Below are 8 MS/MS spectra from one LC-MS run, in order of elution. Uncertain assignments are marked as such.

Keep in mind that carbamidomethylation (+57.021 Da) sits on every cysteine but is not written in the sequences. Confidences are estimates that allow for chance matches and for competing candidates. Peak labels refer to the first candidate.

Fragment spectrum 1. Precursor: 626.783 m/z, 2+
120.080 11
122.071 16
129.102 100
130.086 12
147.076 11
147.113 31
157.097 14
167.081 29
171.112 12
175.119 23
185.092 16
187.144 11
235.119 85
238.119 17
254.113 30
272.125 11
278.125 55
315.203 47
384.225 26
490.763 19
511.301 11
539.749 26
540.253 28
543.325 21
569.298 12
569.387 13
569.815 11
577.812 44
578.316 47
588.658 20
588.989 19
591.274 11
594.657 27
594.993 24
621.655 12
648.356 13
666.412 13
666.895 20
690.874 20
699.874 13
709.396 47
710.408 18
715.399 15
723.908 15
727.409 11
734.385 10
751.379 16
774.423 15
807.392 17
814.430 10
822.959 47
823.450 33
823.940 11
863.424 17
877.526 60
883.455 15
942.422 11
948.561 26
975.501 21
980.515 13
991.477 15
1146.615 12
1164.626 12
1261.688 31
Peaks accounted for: a2 = 147.08, y1 = 175.12, b3-H2O = 254.11, b3 = 272.13, y10-H3PO4++ = 490.76, y10++ = 539.75, y10++ isotope = 540.25, y5 = 543.33, y7-H2O = 709.40, y7 = 727.41, y9-H3PO4 = 883.46, y10-H3PO4 = 980.52
ID: SSPS[Phospho]SPSPTLGR (prob. 0.80); SSPSS[Phospho]PSPTLGR (prob. 0.15)
Same sequence; the site is what is uncertain.
Source protein: Transmembrane protein 245 (Tmem245, B1AZA5); Observed mass: 1251.551 Da

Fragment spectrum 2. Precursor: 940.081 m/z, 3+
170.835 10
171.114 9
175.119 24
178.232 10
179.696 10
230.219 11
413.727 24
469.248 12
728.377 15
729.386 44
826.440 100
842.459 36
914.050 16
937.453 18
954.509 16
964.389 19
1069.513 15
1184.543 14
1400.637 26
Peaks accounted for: y1 = 175.12, y7++ = 413.73, y8-NH3++ = 469.25, y6 = 729.39, y7 = 826.44, y8 = 954.51, b8 = 964.39, y9 = 1069.51, y10 = 1184.54, y12 = 1400.64
ID: SNS[Phospho]PENRVPTQQSEDDQPPEEAKR (prob. 0.70); S[Phospho]NSPENRVPTQQSEDDQPPEEAKR (prob. 0.20)
Same sequence; the site is what is uncertain.
Source protein: 480-kDa ankyrinG (Ank3, W6PPR4); Observed mass: 2817.221 Da

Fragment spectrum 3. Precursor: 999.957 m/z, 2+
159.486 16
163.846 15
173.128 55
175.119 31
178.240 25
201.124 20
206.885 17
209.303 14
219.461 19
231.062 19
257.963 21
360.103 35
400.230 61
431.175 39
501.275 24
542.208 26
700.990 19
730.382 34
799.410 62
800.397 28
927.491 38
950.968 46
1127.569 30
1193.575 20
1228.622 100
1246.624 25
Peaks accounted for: a2 = 173.13, y1 = 175.12, b2 = 201.12, internal DD = 231.06, internal DDE = 360.10, y3 = 400.23, b4 = 431.18, y4 = 501.28, b5-H2O = 542.21, y7 = 730.38, y8-H3PO4 = 799.41, y9-H3PO4 = 927.49, p-H3PO4++ = 950.97, y11-H3PO4 = 1127.57, y12-H3PO4 = 1228.62
ID: SIDDEITEAKS[Phospho]GTATPQR (prob. 0.95)
Theoretical neutral mass: 1997.8943 Da; Source protein: 5'-AMP-activated protein kinase catalytic subunit alpha-1 (Prkaa1, Q5EG47); Observed mass: 1997.899 Da

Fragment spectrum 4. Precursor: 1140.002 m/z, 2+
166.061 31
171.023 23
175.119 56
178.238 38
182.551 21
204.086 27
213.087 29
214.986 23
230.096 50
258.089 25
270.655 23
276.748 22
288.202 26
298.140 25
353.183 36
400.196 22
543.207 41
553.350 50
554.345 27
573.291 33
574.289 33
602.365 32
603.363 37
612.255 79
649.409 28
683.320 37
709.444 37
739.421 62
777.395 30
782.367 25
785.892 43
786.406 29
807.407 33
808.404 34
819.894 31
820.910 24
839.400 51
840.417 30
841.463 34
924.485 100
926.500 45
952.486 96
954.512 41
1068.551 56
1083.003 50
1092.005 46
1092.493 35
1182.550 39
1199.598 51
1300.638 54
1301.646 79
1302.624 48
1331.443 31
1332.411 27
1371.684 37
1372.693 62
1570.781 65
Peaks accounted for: y1 = 175.12, y2 = 288.20, b3 = 298.14, y5 = 602.37, b6-H3PO4 = 612.26, y6 = 739.42, y15-H3PO4++ = 819.89, y8 = 954.51, y9 = 1068.55, y10-NH3 = 1182.55, y10 = 1199.60, y11 = 1300.64, y11 isotope = 1301.65, y12 = 1371.68
ID: [Gln->pyro-Glu]-QSVMNS[Phospho]PTATMNNTHSNILR (prob. 0.85); [Gln->pyro-Glu]-QSVMNSPT[Phospho]ATMNNTHSNILR (prob. 0.10)
Same sequence; the site is what is uncertain.
Theoretical neutral mass: 2277.9872 Da; Source protein: Glutamate receptor ionotropic, NMDA 2B (Grin2b, Q01097); Observed mass: 2277.989 Da

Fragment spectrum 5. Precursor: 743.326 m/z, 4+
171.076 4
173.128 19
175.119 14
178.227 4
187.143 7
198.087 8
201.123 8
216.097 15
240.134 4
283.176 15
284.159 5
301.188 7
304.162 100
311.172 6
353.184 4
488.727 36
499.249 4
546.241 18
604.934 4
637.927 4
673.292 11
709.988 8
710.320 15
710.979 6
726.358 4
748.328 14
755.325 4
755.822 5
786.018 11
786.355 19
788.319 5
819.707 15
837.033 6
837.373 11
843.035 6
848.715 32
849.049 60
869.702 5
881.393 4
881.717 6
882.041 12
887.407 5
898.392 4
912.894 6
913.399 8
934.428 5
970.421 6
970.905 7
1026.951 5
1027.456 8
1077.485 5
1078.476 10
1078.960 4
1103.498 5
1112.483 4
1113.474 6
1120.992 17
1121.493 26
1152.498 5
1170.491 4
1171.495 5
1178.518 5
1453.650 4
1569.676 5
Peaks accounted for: y1 = 175.12, b3-H2O = 198.09, b3 = 216.10, y2 = 304.16, b4-H2O = 311.17, y8++ = 488.73, b6-H2O = 499.25, y9++ = 546.24, y18++ = 1113.47, b21-H2O++ = 1152.50, y20-H3PO4++ = 1178.52
ID: AGSISTLDS[Phospho]LDFARYSDDGNRETDER (prob. 0.40); AGSISTLDSLDFARYS[Phospho]DDGNRETDER (prob. 0.25); AGSISTLDSLDFARY[Phospho]SDDGNRETDER (prob. 0.10); AGSIS[Phospho]TLDSLDFARYSDDGNRETDER (prob. 0.10)
Same sequence; the site is what is uncertain.
Source protein: RAB11-binding protein RELCH (Relch, Q148V7); Observed mass: 2969.275 Da

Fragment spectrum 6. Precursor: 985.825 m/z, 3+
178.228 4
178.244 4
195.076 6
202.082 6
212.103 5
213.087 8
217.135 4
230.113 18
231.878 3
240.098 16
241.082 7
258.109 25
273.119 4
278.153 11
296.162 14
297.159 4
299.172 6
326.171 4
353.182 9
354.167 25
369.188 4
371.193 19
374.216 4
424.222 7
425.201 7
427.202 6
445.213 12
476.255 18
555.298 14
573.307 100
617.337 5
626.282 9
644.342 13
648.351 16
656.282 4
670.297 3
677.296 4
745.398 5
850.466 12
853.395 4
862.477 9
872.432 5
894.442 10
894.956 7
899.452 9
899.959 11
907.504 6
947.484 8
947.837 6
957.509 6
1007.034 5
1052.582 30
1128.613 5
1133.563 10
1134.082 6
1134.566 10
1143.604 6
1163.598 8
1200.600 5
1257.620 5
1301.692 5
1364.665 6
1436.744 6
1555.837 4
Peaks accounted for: internal NS = 202.08, internal PD = 213.09, a2 = 230.11, b2-H2O = 240.10, b2-NH3 = 241.08, b2 = 258.11, internal ANS = 273.12, y2 = 278.15, internal PPT = 296.16, internal LAN = 299.17, internal LPD = 326.17, b3-H2O = 353.18, b3-NH3 = 354.17, internal PDR = 369.19, b3 = 371.19, b4-H2O = 424.22, b4-NH3 = 425.20, internal PPTM = 427.20, y4 = 476.26, y5-H2O = 555.30, y5 = 573.31, b6-NH3 = 626.28, y6 = 644.34, y7 = 745.40, y16-H3PO4++ = 850.47, y16++ = 899.45, y16++ isotope = 899.96, y17-NH3++ = 947.48, y10 = 1052.58, y22++ = 1200.60, y23++ = 1257.62
ID: QELANSSDVTLPDRPLS[Phospho]PPLTAPPTMK (prob. 0.90)
Theoretical neutral mass: 2954.4460 Da; Source protein: Rap1 GTPase-activating protein 2 (Rap1gap2, Q5SVL6); Observed mass: 2954.453 Da

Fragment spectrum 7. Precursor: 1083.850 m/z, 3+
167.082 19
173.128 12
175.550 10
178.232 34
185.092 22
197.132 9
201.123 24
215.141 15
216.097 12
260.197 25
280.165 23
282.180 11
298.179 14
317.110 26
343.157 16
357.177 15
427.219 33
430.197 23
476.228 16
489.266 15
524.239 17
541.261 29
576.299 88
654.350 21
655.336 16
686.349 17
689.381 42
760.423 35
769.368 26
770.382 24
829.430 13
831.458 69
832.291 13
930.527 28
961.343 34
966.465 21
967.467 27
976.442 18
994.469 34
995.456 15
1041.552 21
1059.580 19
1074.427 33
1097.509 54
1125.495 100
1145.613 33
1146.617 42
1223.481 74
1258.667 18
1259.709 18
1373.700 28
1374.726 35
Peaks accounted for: internal PS-H2O = 167.08, internal SL-CO = 173.13, internal PS = 185.09, internal SL = 201.12, internal SQ = 216.10, y2 = 260.20, internal SND = 317.11, internal LEN = 357.18, internal PSLE = 427.22, b4-H3PO4 = 476.23, y4 = 489.27, internal PSLEN = 541.26, y5 = 576.30, internal PSLENL = 654.35, y6 = 689.38, y7 = 760.42, y8 = 831.46, y9 = 930.53, b9-H2O = 961.34, b10-H3PO4 = 994.47, y10-NH3 = 1041.55, b10-H2O = 1074.43, b11-H3PO4 = 1125.50, y11 = 1145.61, y11 isotope = 1146.62, b11 = 1223.48
ID: RSYS[Phospho]SSSGSLMPSLENLDLSQVAAISNDLK (prob. 0.20); RS[Phospho]YSSSSGSLMPSLENLDLSQVAAISNDLK (prob. 0.20); RSYSSSS[Phospho]GSLMPSLENLDLSQVAAISNDLK (prob. 0.15); RSYSS[Phospho]SSGSLMPSLENLDLSQVAAISNDLK (prob. 0.15)
Same sequence; the site is what is uncertain.
Observed mass: 3248.528 Da

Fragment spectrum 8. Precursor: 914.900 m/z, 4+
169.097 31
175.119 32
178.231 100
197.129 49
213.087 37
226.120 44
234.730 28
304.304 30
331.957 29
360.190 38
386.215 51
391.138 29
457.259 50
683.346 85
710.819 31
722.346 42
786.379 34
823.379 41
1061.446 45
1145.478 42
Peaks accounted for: internal AP = 169.10, y1 = 175.12, b2-H2O = 197.13, b3-H2O = 360.19, y3 = 386.22, y4 = 457.26, y6 = 683.35, b6 = 722.35, b7 = 823.38
ID: LTYSQETCENLQEMLGELFT[Phospho]PVET[Phospho]PEAPNR (prob. 0.30); LT[Phospho]YSQETCENLQEMLGELFT[Phospho]PVETPEAPNR (prob. 0.10); LT[Phospho]YSQETCENLQEMLGELFTPVET[Phospho]PEAPNR (prob. 0.05)
Same sequence; the site is what is uncertain.
Observed mass: 3655.571 Da

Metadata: Sample origin: Mus musculus. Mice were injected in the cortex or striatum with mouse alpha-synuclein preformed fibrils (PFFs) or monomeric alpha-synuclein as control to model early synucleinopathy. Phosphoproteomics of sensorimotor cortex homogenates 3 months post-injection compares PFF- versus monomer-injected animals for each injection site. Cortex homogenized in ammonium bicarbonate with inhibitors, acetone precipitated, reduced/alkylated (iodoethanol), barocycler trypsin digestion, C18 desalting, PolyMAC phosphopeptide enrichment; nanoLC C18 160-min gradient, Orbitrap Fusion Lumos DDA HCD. Conditions of this sample: strain: C57; material: sensorimotor cortex homogenate; treatment: alpha-synuclein preformed fibrils; time: 3 months post-injection; extract: phosphopeptide enrichment (PolyMAC). The sample was digested using trypsin. Instrument used: Orbitrap Fusion Lumos. Fragmentation used: HCD.